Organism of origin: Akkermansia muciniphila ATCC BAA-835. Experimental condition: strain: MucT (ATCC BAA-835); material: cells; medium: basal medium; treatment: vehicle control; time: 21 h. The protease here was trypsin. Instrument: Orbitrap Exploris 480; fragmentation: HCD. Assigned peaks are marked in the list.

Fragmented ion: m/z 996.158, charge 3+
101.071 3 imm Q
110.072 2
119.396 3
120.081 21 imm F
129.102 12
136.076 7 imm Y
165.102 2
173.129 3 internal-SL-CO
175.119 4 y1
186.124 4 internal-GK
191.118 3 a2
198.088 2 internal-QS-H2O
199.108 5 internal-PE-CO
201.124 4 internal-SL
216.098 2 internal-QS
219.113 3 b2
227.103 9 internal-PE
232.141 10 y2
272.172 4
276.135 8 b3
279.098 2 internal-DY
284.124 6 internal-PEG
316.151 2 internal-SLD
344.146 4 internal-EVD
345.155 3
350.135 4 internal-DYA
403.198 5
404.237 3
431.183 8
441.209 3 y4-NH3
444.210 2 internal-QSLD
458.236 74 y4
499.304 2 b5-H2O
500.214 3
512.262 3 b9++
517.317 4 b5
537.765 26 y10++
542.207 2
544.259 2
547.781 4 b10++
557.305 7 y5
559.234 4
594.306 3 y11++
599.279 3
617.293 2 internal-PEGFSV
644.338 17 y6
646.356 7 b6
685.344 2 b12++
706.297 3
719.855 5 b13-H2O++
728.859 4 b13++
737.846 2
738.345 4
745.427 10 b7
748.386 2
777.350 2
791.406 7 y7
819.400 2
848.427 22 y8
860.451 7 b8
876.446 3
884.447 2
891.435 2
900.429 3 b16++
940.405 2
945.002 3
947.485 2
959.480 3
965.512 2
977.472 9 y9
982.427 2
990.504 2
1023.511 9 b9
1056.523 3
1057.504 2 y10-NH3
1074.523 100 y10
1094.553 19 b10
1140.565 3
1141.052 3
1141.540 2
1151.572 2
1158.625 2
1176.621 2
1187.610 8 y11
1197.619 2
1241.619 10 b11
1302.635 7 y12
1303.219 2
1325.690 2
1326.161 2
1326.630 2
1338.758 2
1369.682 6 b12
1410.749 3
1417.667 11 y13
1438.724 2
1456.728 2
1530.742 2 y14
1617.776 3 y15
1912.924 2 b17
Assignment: FAGKIEVDYAFQSLDDLPEGFSVPEGR [0.99]
Mods: none; Monoisotopic mass: 2985.4396 Da; Intensity explained: 80%; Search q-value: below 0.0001; Stretches of unproven order: F1-A2, K4-I5, P24-E25